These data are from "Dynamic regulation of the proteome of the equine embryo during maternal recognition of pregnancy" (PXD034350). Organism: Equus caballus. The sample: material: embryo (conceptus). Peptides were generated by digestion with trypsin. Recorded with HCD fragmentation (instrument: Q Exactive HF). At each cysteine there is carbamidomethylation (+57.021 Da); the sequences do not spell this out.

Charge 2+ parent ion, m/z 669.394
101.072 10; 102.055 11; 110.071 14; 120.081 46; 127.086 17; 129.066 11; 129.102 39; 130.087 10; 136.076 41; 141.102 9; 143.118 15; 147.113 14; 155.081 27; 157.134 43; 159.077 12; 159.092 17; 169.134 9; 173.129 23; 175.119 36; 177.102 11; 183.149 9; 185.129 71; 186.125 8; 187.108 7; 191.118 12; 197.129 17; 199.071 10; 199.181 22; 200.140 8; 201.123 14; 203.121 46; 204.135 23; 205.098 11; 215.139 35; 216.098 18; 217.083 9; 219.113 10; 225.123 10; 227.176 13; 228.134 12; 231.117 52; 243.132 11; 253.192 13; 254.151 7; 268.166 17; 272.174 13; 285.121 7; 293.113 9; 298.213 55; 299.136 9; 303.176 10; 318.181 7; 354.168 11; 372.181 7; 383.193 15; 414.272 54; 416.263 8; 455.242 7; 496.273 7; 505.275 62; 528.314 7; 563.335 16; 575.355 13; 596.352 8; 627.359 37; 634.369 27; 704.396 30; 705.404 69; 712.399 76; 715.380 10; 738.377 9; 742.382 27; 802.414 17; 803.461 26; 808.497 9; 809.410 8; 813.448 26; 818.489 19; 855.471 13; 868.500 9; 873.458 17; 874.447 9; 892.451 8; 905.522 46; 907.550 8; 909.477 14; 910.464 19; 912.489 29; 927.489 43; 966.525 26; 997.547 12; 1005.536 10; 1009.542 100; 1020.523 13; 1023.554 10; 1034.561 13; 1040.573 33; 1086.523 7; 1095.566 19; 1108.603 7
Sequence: ALILNTPSNPLGK, firm, 99%
Modified residues: none; Calculated mass: 1336.7715 Da; Intensity explained: 28%; Bonds covered: 9 of 12; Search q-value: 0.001; Source protein: Kynurenine--oxoglutarate transaminase 1 (KYAT1, A0A3Q2H247); Precursor neutral mass: 1336.773 Da
Ions assigned: {"y1-H2O": 129.10, "y1-NH3": 130.09, "y1": 147.11, "a2": 157.13, "b2": 185.13, "y2-H2O": 186.13, "y2-NH3": 187.11, "y2": 204.14, "internal-PLG": 268.17, "b3": 298.21, "internal-PSN": 299.14, "y4": 414.27, "y9-H2O 2+": 455.24, "y5": 528.31, "y7": 712.40, "y8": 813.45, "y9-H2O": 909.48, "y9-NH3": 910.46, "y9": 927.49, "y10-NH3": 1023.55, "y10": 1040.57}